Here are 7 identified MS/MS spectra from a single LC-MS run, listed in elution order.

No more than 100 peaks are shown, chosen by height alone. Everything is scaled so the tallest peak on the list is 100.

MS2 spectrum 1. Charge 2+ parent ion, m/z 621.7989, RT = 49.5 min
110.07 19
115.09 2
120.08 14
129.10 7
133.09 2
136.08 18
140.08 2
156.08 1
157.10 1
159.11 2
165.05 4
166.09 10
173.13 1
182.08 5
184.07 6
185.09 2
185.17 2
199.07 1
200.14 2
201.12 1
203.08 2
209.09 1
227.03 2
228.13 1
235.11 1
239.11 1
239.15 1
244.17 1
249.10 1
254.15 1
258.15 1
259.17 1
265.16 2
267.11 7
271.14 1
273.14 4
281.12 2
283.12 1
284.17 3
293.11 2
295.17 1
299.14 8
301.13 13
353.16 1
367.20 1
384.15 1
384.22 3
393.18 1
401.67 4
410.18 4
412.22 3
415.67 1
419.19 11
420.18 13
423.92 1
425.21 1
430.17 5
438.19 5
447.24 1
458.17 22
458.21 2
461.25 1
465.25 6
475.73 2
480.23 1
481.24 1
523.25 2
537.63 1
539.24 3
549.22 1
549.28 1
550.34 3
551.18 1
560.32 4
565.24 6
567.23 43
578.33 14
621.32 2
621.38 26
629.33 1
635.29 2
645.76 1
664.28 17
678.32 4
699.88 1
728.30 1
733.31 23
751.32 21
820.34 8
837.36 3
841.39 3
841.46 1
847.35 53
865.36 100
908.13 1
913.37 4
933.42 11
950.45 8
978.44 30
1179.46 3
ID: HYHEPSNLVF [99%]
Calculated monoisotopic mass: 1241.5829 Da | Intensity explained: 66% | Backbone bonds with an ion: 8 of 9 | Species: Homo sapiens | Observed mass: 1241.583 Da
Annotated peaks:
- 865.36: b7
- 847.35: b7-H2O
- 567.23: b4
- 978.44: b8
- 733.31: b6-H2O
- 751.32: b6
- 110.07: immonium H
- 136.08: immonium Y
- 664.28: b5
- 120.08: immonium F
- 420.18: b3-H2O
- 301.13: b2
- 166.09: y1
- 950.45: a8
- 299.14: internal PSN
- 267.11: internal HE
- 438.19: b3
- 430.17: internal YHE
- 273.14: a2
- 412.22: internal PSNL
- 837.36: a7
- 539.24: a4
- 265.16: y2
- 281.12: internal PSN-H2O
- 200.14: internal NL-CO
- 185.09: internal PS
- 549.22: b4-H2O
- 239.11: internal HE-CO
- 228.13: internal NL
- 283.12: b2-H2O
- 157.10: internal PS-CO
- 249.10: internal HE-H2O

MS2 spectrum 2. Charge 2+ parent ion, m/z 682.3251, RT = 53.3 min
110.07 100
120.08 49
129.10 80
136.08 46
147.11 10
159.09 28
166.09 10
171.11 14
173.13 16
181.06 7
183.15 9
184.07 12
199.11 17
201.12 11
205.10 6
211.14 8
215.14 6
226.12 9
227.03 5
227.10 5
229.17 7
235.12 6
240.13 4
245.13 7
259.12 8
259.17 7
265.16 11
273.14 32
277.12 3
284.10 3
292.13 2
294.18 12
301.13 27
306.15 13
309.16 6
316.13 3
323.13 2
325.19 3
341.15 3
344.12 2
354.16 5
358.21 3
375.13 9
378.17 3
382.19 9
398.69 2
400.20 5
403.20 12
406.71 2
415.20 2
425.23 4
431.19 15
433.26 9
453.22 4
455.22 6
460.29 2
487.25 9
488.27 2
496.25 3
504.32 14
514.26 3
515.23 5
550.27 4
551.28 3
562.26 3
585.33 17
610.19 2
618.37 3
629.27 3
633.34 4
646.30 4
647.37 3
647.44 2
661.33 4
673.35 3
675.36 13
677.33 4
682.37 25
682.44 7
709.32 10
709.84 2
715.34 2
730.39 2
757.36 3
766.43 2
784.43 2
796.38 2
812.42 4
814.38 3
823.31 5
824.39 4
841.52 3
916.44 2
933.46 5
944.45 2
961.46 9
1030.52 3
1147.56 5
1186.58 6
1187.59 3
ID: HYVDNKGFPTW [99%]
Calculated monoisotopic mass: 1362.6357 Da | Intensity explained: 44% | Backbone bonds with an ion: 9 of 10 | Species: Homo sapiens | Observed mass: 1362.636 Da
Annotated peaks:
- 110.07: immonium H
- 120.08: immonium F
- 136.08: immonium Y
- 273.14: a2
- 159.09: immonium W
- 301.13: b2
- 199.11: internal PT
- 171.11: internal PT-CO
- 306.15: y2
- 403.20: y3
- 961.46: b8
- 382.19: b3-H2O
- 245.13: internal FP
- 205.10: y1
- 933.46: a8
- 400.20: b3
- 515.23: b4
- 550.27: y4
- 629.27: b5
- 378.17: internal YVD
- 814.38: b7
- 757.36: b6
- 415.20: internal DNKG
- 398.69: b7-H2O(2+)
- 796.38: b7-H2O

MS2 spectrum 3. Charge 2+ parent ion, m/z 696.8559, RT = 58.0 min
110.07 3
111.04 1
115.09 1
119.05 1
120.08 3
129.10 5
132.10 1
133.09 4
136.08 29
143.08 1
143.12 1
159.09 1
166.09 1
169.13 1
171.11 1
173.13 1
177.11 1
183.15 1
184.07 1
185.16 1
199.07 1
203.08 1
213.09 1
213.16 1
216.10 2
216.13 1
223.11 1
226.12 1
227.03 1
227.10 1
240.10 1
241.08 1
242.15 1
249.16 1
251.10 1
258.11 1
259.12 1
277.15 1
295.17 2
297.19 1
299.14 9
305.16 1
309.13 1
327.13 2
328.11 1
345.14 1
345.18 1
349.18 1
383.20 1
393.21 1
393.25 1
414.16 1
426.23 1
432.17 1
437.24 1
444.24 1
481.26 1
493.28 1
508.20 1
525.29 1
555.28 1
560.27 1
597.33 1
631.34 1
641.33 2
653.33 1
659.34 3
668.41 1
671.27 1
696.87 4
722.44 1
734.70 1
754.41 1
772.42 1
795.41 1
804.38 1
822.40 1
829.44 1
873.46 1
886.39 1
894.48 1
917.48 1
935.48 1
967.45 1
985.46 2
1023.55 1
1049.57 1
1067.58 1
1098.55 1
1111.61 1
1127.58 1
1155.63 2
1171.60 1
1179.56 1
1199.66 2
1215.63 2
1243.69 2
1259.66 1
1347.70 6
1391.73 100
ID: YYSQESKVLYL [90%]
Calculated monoisotopic mass: 1391.6973 Da | Intensity explained: 23% | Backbone bonds with an ion: 7 of 10 | Species: Homo sapiens | Observed mass: 1391.697 Da
Annotated peaks:
- 136.08: immonium Y
- 299.14: a2
- 295.17: y2
- 327.13: b2
- 985.46: b8
- 345.14: internal SQE
- 132.10: y1
- 967.45: b8-H2O
- 432.17: internal SQES
- 886.39: b7
- 481.26: y8-H2O(2+)
- 414.16: b3
- 444.24: internal ESKV
- 525.29: y9-NH3(2+)
- 277.15: y2-H2O
- 345.18: internal ESK
- 508.20: internal YSQE
- 722.44: y6
- 1098.55: b9
- 1049.57: y9-NH3
- 671.27: b5

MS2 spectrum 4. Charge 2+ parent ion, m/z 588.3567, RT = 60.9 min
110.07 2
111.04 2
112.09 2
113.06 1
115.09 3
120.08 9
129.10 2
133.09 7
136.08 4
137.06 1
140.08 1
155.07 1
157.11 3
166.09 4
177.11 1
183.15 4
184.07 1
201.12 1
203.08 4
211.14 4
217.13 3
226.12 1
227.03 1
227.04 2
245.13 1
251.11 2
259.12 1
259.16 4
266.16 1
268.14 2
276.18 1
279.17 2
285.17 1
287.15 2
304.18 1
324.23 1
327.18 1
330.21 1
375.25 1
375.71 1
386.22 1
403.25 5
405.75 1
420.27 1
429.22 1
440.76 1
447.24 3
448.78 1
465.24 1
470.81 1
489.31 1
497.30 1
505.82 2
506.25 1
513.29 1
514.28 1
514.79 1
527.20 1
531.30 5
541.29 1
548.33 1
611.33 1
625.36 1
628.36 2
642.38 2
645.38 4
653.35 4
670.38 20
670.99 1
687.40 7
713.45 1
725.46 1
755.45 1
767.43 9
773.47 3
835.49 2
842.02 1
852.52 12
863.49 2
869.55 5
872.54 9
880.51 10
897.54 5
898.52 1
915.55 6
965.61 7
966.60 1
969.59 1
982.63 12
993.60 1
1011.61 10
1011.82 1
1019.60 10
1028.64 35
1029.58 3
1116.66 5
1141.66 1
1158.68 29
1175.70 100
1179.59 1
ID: RFVQRPLLF [99%]
Calculated monoisotopic mass: 1174.6975 Da | Intensity explained: 51% | Backbone bonds with an ion: 7 of 8 | Species: Homo sapiens | Observed mass: 1174.699 Da
Annotated peaks:
- 1175.70: prec
- 670.38: b5-NH3
- 1019.60: y8
- 880.51: b7-NH3
- 120.08: immonium F
- 767.43: b6-NH3
- 872.54: y7
- 687.40: b5
- 403.25: b3
- 869.55: a7
- 531.30: b4
- 897.54: b7
- 166.09: y1
- 773.47: y6
- 112.09: immonium R-NH3
- 279.17: y2
- 505.82: b8(2+)
- 287.15: b2-NH3
- 304.18: b2
- 266.16: b4(2+)
- 489.31: y4
- 514.28: b4-NH3
- 993.60: b8-NH3
- 324.23: internal PLL
- 375.25: a3
- 386.22: b3-NH3
- 513.29: b4-H2O
- 276.18: a2
- 497.30: b8-NH3(2+)
- 440.76: b7-NH3(2+)

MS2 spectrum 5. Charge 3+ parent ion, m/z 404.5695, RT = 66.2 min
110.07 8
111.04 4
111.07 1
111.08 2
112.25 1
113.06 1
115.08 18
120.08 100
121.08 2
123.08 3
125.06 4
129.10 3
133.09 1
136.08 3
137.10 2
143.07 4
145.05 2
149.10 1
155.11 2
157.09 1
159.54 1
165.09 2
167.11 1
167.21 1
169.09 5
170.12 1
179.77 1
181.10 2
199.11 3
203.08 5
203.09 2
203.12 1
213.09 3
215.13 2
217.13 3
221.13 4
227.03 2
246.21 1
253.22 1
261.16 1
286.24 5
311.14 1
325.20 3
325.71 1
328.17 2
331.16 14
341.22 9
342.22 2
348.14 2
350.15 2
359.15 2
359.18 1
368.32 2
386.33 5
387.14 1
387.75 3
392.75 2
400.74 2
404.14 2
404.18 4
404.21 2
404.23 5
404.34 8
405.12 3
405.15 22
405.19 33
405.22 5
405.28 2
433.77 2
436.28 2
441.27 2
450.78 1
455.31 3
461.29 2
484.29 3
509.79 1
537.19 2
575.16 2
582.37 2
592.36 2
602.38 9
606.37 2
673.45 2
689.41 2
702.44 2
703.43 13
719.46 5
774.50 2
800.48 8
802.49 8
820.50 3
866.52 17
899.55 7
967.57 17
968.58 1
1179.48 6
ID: FPTFLRGKVF [90%]
Calculated monoisotopic mass: 1210.6863 Da | Intensity explained: 33% | Backbone bonds with an ion: 4 of 9 | Species: Homo sapiens | Observed mass: 1210.687 Da
Annotated peaks:
- 120.08: immonium F
- 967.57: y8
- 866.52: y7
- 719.46: y6
- 217.13: a2
- 455.31: internal LRGK
- 484.29: y8(2+)
- 328.17: b3-H2O
- 606.37: y5
- 342.22: internal RGK
- 121.08: immonium F isotope
- 433.77: y7(2+)
- 968.58: y8 isotope

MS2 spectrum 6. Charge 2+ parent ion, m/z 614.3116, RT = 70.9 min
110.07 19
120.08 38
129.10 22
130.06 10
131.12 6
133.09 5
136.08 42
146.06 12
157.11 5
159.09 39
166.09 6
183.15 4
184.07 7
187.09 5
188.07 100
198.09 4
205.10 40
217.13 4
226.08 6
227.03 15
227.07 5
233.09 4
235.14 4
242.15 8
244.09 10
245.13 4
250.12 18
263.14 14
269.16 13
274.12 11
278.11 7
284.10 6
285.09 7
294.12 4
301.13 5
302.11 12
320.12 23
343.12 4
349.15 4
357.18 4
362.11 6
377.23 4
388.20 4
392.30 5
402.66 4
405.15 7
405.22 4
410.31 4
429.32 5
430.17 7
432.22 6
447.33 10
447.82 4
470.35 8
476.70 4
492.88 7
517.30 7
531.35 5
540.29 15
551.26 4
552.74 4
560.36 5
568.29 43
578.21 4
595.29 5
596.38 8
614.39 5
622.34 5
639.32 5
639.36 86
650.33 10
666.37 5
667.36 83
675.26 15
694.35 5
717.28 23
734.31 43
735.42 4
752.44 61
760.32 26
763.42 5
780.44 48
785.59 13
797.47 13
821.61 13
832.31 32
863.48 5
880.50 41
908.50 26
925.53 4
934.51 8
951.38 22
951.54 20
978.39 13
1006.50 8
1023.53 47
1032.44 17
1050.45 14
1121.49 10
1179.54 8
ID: RFTYVLQDW [99%]
Calculated monoisotopic mass: 1226.6084 Da | Intensity explained: 47% | Backbone bonds with an ion: 6 of 8 | Species: Homo sapiens | Observed mass: 1226.609 Da
Annotated peaks:
- 639.36: a5
- 667.36: b5
- 752.44: a6
- 780.44: b6
- 1023.53: b8
- 568.29: b4
- 136.08: immonium Y
- 880.50: a7
- 205.10: y1
- 159.09: immonium W
- 120.08: immonium F
- 908.50: b7
- 320.12: y2
- 540.29: a4
- 302.11: y2-H2O
- 650.33: b5-NH3
- 1006.50: b8-NH3
- 430.17: y3-H2O
- 187.09: y1-H2O
- 763.42: b6-NH3
- 405.22: b3
- 551.26: b4-NH3
- 357.18: internal LQD
- 388.20: b3-NH3
- 377.23: a3

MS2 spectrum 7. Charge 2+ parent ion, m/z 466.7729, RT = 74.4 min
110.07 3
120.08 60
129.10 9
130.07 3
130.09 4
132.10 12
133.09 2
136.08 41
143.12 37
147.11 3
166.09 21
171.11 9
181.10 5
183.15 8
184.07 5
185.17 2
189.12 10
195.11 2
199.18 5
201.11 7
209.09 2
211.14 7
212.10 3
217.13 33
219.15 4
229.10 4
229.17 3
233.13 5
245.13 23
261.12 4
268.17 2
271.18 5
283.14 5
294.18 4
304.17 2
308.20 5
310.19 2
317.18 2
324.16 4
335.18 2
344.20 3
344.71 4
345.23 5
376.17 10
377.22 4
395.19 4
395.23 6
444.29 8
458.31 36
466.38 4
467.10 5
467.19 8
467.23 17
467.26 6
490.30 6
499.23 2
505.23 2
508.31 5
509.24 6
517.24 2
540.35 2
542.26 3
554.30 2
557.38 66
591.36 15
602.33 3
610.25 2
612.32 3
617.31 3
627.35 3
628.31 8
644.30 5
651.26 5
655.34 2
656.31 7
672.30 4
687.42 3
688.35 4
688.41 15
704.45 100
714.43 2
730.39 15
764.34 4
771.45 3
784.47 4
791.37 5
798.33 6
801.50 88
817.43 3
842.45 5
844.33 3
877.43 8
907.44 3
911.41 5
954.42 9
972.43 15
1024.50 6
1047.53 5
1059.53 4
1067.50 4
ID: MPFVGLRL [99%]
Calculated monoisotopic mass: 931.5313 Da | Intensity explained: 52% | Backbone bonds with an ion: 5 of 7 | Species: Homo sapiens | Observed mass: 931.531 Da
Annotated peaks:
- 704.45: y6
- 801.50: y7
- 557.38: y5
- 120.08: immonium F
- 143.12: internal GL-CO
- 458.31: y4
- 217.13: internal PF-CO
- 245.13: internal PF
- 132.10: y1
- 376.17: b3
- 171.11: internal GL
- 201.11: a2
- 271.18: y2-NH3
- 784.47: y7-NH3
- 229.10: b2
- 344.20: internal PFV
- 687.42: y6-NH3
- 540.35: y5-NH3
- 304.17: internal FVG

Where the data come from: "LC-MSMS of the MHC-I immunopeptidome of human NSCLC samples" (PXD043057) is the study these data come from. Species of origin: Homo sapiens. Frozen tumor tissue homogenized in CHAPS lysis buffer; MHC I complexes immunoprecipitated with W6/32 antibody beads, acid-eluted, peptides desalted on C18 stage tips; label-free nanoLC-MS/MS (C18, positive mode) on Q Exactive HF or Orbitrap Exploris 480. Was there a digestion step? No, the peptides were measured without protease treatment.